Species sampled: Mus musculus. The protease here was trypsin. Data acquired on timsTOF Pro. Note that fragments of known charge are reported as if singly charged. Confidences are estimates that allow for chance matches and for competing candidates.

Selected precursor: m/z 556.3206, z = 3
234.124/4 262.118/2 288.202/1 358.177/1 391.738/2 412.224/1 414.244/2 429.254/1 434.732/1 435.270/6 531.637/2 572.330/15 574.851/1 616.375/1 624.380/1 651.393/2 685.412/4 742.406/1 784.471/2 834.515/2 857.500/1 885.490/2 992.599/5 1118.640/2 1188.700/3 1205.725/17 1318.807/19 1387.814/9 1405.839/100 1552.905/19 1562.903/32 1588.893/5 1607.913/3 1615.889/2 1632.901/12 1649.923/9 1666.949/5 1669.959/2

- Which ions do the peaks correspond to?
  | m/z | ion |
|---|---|
| 288.202 | y2 |
| 435.270 | y3 |
| 572.330 | y4 |
| 685.412 | y5 |
| 391.738 | y6²⁺ |
| 992.599 | y8 |
| 574.851 | y9²⁺ |
| 1205.725 | y10 |
| 1318.807 | y11 |
| 1405.839 | y12 |
| 1552.905 | y13 |
| 262.118 | b2 |
| 885.490 | b8 |
| 1188.700 | y10-NH3 |
| 651.393 | y11-NH3²⁺ |
| 434.732 | b8-NH3²⁺ |
| 234.124 | a2 |
| 857.500 | a8 |
| 1666.949 | prec |
| 414.244 | internal SLGR |

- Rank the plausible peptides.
  1. NFSLGRPLPLHFLR, 99%